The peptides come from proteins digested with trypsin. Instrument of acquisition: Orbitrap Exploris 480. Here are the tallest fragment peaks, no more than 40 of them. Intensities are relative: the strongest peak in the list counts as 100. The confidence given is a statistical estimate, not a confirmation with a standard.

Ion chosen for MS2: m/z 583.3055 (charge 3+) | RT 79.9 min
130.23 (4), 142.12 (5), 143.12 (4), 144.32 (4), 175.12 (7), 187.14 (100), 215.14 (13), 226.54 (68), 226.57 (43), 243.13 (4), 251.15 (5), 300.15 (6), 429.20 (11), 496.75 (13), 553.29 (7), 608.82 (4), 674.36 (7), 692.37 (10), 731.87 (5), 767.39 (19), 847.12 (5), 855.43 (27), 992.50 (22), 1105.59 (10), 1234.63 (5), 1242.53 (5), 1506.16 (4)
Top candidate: TIADLELHYQEFIR
Reliability: 99%
PTMs: none | Chemical formula: C80H122N20O24 | Intensity explained: 64% | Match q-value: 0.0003 | Precursor neutral mass: 1746.895 Da | Residues the ladder does not order: T1-I2, Q10-I13
Explained peaks:
175.12 y1
187.14 a2
215.14 b2
243.13 LE internal
251.15 LH internal
429.20 ADLE internal
496.75 y7++
553.29 y8++
608.82 y9-H2O++
674.36 y10++
692.37 y5
731.87 y11++
767.39 y12++
855.43 y6
992.50 y7
1105.59 y8
1234.63 y9